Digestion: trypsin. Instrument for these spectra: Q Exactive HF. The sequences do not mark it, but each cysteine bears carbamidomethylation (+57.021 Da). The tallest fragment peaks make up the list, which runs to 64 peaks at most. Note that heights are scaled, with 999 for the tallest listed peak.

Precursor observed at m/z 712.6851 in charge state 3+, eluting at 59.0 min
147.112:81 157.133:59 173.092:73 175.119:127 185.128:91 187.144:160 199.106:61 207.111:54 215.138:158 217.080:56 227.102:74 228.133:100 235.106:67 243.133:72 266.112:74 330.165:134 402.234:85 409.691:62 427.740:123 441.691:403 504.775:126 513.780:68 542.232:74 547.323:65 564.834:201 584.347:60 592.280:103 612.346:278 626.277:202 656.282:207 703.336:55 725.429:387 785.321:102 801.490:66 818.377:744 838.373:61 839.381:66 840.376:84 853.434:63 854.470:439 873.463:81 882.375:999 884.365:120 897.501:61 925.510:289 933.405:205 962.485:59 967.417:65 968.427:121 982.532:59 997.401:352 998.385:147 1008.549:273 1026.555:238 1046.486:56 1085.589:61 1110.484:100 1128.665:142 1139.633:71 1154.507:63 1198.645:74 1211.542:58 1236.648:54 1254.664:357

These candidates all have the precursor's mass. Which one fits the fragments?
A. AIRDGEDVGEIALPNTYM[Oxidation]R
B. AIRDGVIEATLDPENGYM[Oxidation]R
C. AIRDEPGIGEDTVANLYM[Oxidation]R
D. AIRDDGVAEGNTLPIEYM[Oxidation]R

Option B: AIRDGVIEATLDPENGYM[Oxidation]R. Matched fragment ions of the b and y series: 2 for A, 19 for B, 2 for C and 2 for D.

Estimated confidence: high, 99%
Assigned peaks: 175.119 (y1 +R), 542.232 (y4 +GYM[Oxidation]), 656.282 (y5 +N), 785.321 (y6 +E), 882.375 (y7 +P), 441.691 (y7²⁺), 997.401 (y8 +D), 1110.484 (y9 +L), 1211.542 (y10 +T), 185.128 (b2 +AI), 612.346 (b6), 725.429 (b7 +I), 854.470 (b8 +E), 427.740 (b8²⁺), 925.510 (b9 +A), 1026.555 (b10 +T), 513.780 (b10²⁺), 1139.633 (b11 +L), 1254.664 (b12 +D), 592.280 (y5-CH4SO), 818.377 (y7-CH4SO), 409.691 (y7-CH4SO²⁺), 933.405 (y8-CH4SO), 1046.486 (y9-CH4SO), 1008.549 (b10-H2O), 504.775 (b10-H2O²⁺), 1236.648 (b12-H2O), 157.133 (a2), 584.347 (a6), 173.092 (int(AT)), 187.144 (int(TL-CO)), 199.106 (int(PE-CO)), 215.138 (int(TL)), 227.102 (int(PE)), 243.133 (int(IE)), 330.165 (int(TLD))